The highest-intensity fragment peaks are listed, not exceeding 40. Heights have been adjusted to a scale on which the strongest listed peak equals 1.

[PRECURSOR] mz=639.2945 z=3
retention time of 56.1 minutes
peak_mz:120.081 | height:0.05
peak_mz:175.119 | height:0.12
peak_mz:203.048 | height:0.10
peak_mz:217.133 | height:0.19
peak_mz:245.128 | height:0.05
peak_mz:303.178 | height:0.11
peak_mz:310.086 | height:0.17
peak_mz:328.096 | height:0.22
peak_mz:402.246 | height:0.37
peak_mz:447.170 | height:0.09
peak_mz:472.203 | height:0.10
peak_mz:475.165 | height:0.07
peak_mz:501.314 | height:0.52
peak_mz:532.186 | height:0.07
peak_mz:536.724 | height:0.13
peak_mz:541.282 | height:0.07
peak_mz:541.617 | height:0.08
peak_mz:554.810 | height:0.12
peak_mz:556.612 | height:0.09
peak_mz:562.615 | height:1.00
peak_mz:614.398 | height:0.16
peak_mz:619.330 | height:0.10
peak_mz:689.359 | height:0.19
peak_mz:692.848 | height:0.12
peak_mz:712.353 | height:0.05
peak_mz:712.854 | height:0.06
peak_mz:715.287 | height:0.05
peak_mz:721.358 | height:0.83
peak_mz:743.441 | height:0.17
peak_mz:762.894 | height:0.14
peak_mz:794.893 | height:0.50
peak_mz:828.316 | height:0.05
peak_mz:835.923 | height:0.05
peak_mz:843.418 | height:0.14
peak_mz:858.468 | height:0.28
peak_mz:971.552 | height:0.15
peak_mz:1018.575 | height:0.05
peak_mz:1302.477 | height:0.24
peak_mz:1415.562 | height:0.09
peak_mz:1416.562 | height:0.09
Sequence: C(pyrocam)SPFGM(ox)EHLDEIVVQR
Chance of being right: 0.75
Fragment assignments: [(120.08, "imm(F)"), (175.12, "y1"), (203.05, "a2"), (217.13, "int PF-CO"), (245.13, "int PF"), (303.18, "y2"), (310.09, "b3-H2O"), (328.10, "b3"), (402.25, "y3"), (447.17, "a4"), (475.17, "b4"), (501.31, "y4"), (532.19, "b5"), (554.81, "y9 2+"), (562.62, "y14 3+"), (614.40, "y5"), (619.33, "y10 2+"), (689.36, "y12-CH4SO 2+"), (692.85, "y11 2+"), (712.35, "y12-H2O 2+"), (712.85, "y12-H2O 2+ isotope"), (715.29, "int PFGM(ox)EH"), (721.36, "y12 2+"), (743.44, "y6"), (762.89, "y13-CH4SO 2+"), (794.89, "y13 2+"), (843.42, "y14 2+"), (858.47, "y7"), (971.55, "y8"), (1302.48, "b11"), (1415.56, "b12"), (1416.56, "b12 isotope")]

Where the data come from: This one is from Caenorhabditis elegans. Digestion protease: trypsin. The mass spectrometer was Orbitrap Ascend.